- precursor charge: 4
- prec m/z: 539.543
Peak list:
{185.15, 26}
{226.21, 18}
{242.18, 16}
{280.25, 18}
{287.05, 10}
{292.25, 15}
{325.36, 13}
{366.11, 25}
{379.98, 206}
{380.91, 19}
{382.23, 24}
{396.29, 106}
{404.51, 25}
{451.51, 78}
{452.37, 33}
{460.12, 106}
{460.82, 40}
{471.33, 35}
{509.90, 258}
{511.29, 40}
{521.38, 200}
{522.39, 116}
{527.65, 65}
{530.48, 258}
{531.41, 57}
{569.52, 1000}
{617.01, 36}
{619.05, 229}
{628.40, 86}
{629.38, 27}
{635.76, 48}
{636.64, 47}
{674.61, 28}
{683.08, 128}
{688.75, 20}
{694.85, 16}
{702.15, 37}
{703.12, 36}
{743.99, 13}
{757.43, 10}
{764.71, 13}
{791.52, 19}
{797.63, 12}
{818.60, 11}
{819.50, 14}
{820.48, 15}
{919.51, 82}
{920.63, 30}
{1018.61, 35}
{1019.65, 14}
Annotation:
471.33 y7^2
569.52 y9^2
379.98 y9^3
619.05 y10^2
683.08 y11^2
628.40 b6
396.29 b7^2
919.51 b8
1018.61 b9
509.90 b9^2
460.12 y3 or b8^2
629.38 b6 iso1
920.63 b8 iso1
1019.65 b9 iso1
Possible identities:
#1 [Carbamidomethyl]-RVGGSNYQVPVEVRPERR	long shot, 30%

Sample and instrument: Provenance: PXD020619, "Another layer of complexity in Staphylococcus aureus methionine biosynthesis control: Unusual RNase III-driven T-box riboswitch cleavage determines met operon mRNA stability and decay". Sample organism: Staphylococcus aureus subsp. aureus str. Newman. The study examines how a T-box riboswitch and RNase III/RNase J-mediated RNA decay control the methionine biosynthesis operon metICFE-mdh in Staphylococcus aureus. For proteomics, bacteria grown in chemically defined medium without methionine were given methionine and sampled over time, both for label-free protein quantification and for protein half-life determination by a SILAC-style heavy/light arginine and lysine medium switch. Experimental condition: strain: Newman; material: cells; medium: chemically defined medium without methionine; treatment: methionine addition after methionine deprivation; dose: 10 mM methionine. Proteins were subjected to digestion with trypsin. Expect fragment mass errors of up to 0.5 m/z.